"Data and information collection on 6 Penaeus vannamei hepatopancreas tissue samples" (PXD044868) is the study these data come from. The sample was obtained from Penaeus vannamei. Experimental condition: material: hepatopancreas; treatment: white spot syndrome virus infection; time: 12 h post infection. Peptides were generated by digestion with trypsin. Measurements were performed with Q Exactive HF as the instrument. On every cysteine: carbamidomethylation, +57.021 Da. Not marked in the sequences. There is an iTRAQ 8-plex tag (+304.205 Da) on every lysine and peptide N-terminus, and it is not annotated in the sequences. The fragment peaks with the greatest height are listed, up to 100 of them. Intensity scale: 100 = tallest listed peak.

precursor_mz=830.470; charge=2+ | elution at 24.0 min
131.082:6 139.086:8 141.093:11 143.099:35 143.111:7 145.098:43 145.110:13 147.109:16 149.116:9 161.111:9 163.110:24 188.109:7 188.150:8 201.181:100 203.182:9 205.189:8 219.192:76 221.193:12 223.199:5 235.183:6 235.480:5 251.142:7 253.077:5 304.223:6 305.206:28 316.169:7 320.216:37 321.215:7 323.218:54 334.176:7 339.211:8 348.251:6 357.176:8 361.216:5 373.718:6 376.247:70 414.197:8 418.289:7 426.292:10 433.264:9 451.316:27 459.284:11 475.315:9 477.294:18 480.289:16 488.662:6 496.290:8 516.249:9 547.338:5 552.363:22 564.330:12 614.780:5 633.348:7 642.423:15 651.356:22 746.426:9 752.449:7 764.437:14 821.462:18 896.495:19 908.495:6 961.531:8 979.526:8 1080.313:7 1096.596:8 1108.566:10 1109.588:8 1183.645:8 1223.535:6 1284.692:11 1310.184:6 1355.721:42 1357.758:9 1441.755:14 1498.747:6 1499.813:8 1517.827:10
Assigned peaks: 376.247 = b1 | 451.316 = y1 | 651.356 = b4 | 552.363 = y2 | 896.495 = y6 | 821.462 = b6 | 477.294 = b2 | 764.437 = b5 | 564.330 = b3 | 1284.692 = y10 | 459.284 = b2-H2O | 1108.566 = b9 | 746.426 = b5-H2O | 1183.645 = y9 | 979.526 = b8 | 961.531 = b8-H2O | 1096.596 = y8 | 496.290 = y7-H2O++ | 633.348 = b4-H2O | 752.449 = y4 | 908.495 = b7 | 348.251 = a1
Ranked matches:
* ATSSLGSAETK (confidence 0.99)
PTMs: only the fixed ones | Intensity explained: 29% | Bonds covered: 10 of 10 | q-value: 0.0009 | Taxon: Penaeus vannamei | Observed mass: 1658.925 Da